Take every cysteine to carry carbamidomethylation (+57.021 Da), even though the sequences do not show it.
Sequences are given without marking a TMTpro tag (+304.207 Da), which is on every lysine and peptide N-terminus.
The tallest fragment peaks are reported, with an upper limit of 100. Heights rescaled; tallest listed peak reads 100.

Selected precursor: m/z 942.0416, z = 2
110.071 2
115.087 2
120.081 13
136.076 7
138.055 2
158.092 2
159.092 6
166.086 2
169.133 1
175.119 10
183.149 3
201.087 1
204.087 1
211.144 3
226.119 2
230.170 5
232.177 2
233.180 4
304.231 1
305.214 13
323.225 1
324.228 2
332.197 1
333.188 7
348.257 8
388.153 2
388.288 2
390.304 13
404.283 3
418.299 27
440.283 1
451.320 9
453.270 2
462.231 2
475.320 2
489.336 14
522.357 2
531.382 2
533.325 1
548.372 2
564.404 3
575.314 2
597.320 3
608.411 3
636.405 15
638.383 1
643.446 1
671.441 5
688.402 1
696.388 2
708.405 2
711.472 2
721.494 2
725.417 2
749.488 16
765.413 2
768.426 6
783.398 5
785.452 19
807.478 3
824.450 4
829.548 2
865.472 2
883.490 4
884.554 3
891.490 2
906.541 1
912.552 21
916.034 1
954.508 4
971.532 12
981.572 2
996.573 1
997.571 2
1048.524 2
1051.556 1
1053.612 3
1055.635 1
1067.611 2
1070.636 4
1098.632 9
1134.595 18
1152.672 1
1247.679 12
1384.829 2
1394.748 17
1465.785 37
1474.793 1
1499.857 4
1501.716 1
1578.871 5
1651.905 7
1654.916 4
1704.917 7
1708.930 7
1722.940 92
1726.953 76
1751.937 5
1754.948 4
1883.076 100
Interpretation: IAFLYWPLLESAR 99%
Elemental formula: C86[13C]7H140N18[15N]2O21
Matched intensity: 54%
Cleavages seen: 11 of 12
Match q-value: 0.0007
Precursor neutral mass: 1882.069 Da
Order not fixed by the main ion series: S11-A12
Identified fragments: immonium F 120.081 | immonium Y 136.076 | y1-NH3 158.092 | immonium W 159.092 | y1 175.119 | cleaved tag 305.214 | int. PLL 324.228 | int. AFL 332.197 | y3 333.188 | a1 390.304 | b1 418.299 | int. PLLE 453.270 | y4 462.231 | b2 489.336 | y5 575.314 | a3 608.411 | b3 636.405 | y6 688.402 | a4 721.494 | b4 749.488 | y7-NH3 768.426 | y7 785.452 | a5 884.554 | b5 912.552 | y8-NH3 954.508 | y8 971.532 | a6 1070.636 | b6 1098.632 | y9 1134.595 | y10 1247.679 | y11 1394.748 | y12 1465.785 | parent 1883.076

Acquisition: The sample is from Rattus norvegicus. Enzymatic digestion was performed using trypsin. The spectra were recorded on Q Exactive HF.